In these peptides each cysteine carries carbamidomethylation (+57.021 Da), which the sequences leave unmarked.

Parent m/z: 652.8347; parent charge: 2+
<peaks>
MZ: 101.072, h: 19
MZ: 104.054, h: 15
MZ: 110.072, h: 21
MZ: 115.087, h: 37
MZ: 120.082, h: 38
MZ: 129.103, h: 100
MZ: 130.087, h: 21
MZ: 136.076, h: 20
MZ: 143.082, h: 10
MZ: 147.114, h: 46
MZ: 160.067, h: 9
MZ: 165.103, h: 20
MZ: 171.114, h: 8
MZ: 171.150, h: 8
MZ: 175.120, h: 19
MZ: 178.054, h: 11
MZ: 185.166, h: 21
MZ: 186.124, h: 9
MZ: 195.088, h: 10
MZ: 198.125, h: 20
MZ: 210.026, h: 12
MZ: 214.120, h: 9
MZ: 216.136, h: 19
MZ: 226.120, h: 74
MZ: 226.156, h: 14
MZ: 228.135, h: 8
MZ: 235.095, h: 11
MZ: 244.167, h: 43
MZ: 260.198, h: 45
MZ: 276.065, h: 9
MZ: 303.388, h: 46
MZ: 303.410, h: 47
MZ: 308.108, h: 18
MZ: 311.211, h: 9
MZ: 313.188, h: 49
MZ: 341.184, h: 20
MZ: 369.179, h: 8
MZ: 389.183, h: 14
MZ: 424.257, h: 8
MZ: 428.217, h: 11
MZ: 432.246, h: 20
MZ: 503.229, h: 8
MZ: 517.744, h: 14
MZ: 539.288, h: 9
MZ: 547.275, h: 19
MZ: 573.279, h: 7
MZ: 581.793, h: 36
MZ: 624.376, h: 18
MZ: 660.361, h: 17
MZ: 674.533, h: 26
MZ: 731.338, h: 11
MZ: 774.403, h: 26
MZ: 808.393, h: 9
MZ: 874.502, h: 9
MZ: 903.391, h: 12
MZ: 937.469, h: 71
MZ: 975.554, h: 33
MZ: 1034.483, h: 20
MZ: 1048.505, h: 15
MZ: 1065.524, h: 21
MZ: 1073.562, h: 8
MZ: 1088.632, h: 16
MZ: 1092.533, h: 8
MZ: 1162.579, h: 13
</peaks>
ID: AAPQYNIDGDLK
Est. probability: 90%
Other candidates: n/a
Mods: none; Mass error: +10.7 ppm; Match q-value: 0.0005; Source protein: Mitochondrial E3 ubiquitin protein ligase 1 (Mul1, Q9VZJ9); Location: 36-47; Observed mass: 1303.655 Da; Order taken from the database: G9-D10
Marked peaks:
<peaks>
MZ: 101.072, h: 19, assignment: imm(Q)
MZ: 104.054, h: 15, assignment: ?
MZ: 110.072, h: 21, assignment: ?
MZ: 115.087, h: 37, assignment: a2+
MZ: 120.082, h: 38, assignment: ?
MZ: 129.103, h: 100, assignment: y1-H2O+
MZ: 130.087, h: 21, assignment: y1-NH3+
MZ: 136.076, h: 20, assignment: imm(Y)
MZ: 143.082, h: 10, assignment: b2+
MZ: 147.114, h: 46, assignment: y1+
MZ: 160.067, h: 9, assignment: ?
MZ: 165.103, h: 20, assignment: ?
MZ: 171.114, h: 8, assignment: ?
MZ: 171.150, h: 8, assignment: ?
MZ: 175.120, h: 19, assignment: ?
MZ: 178.054, h: 11, assignment: ?
MZ: 185.166, h: 21, assignment: ?
MZ: 186.124, h: 9, assignment: ?
MZ: 195.088, h: 10, assignment: ?
MZ: 198.125, h: 20, assignment: ?
MZ: 210.026, h: 12, assignment: ?
MZ: 214.120, h: 9, assignment: ?
MZ: 216.136, h: 19, assignment: ?
MZ: 226.120, h: 74, assignment: ?
MZ: 226.156, h: 14, assignment: ?
MZ: 228.135, h: 8, assignment: ?
MZ: 235.095, h: 11, assignment: ?
MZ: 244.167, h: 43, assignment: ?
MZ: 260.198, h: 45, assignment: y2+
MZ: 276.065, h: 9, assignment: ?
MZ: 303.388, h: 46, assignment: ?
MZ: 303.410, h: 47, assignment: ?
MZ: 308.108, h: 18, assignment: ?
MZ: 311.211, h: 9, assignment: ?
MZ: 313.188, h: 49, assignment: ?
MZ: 341.184, h: 20, assignment: ?
MZ: 369.179, h: 8, assignment: ?
MZ: 389.183, h: 14, assignment: internal-PQY
MZ: 424.257, h: 8, assignment: ?
MZ: 428.217, h: 11, assignment: ?
MZ: 432.246, h: 20, assignment: y4+
MZ: 503.229, h: 8, assignment: internal-PQYN
MZ: 517.744, h: 14, assignment: ?
MZ: 539.288, h: 9, assignment: ?
MZ: 547.275, h: 19, assignment: y5+
MZ: 573.279, h: 7, assignment: y10-NH3++
MZ: 581.793, h: 36, assignment: y10++
MZ: 624.376, h: 18, assignment: ?
MZ: 660.361, h: 17, assignment: y6+
MZ: 674.533, h: 26, assignment: ?
MZ: 731.338, h: 11, assignment: internal-PQYNID
MZ: 774.403, h: 26, assignment: y7+
MZ: 808.393, h: 9, assignment: ?
MZ: 874.502, h: 9, assignment: ?
MZ: 903.391, h: 12, assignment: ?
MZ: 937.469, h: 71, assignment: y8+
MZ: 975.554, h: 33, assignment: ?
MZ: 1034.483, h: 20, assignment: ?
MZ: 1048.505, h: 15, assignment: y9-NH3+
MZ: 1065.524, h: 21, assignment: y9+
MZ: 1073.562, h: 8, assignment: ?
MZ: 1088.632, h: 16, assignment: ?
MZ: 1092.533, h: 8, assignment: ?
MZ: 1162.579, h: 13, assignment: y10+
</peaks>

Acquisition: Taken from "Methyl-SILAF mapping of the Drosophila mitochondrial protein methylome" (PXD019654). The sample comes from Drosophila melanogaster. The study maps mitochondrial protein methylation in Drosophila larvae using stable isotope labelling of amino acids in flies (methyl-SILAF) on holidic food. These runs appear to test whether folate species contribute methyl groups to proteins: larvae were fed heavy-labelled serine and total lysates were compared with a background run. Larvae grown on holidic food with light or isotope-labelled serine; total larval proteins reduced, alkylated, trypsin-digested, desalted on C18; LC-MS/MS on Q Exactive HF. The protein sample was treated with trypsin for digestion. Acquired with HCD fragmentation.